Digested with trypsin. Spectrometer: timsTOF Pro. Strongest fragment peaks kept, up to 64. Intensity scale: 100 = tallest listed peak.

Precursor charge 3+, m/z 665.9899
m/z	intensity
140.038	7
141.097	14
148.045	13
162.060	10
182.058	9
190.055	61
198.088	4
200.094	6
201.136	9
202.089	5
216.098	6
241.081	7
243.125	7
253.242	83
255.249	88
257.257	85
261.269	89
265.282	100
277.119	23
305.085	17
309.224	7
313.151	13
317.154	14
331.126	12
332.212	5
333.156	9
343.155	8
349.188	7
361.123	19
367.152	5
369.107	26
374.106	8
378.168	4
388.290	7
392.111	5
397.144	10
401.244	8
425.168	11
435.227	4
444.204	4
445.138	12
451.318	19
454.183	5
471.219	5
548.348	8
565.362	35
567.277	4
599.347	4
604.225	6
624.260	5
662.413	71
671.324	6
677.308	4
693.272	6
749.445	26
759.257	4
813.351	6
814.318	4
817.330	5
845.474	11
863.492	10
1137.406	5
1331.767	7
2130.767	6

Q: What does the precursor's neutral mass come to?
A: 1994.948 Da [(m/z − 1.00728) × 3].

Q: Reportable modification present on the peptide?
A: Yes, this peptide carries acetylation on the N-terminus, oxidation on M1 and a TMTpro tag on K15.

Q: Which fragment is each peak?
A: y1 +K[TMTpro] 451.318, y2 +N 565.362, y3 +P 662.413, y4 +S 749.445, y5 +N 863.492, b1 +[Acetyl]-M[Oxidation] 190.055, b3 +DS 392.111, y5-H2O 845.474, b2-CH4SO 241.081, b3-H2O 374.106, b4-H2O 445.138, a1 162.060, int. SQD 331.126, int. QDIN 471.219

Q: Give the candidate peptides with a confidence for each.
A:
1. [Acetyl]-M[Oxidation]DSASQDINLNSPNK[TMTpro] [0.99]

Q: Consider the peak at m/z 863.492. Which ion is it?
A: The ion at m/z 863.492 is y5, corresponding to the last 5 residues (NSPNK), charge 1+.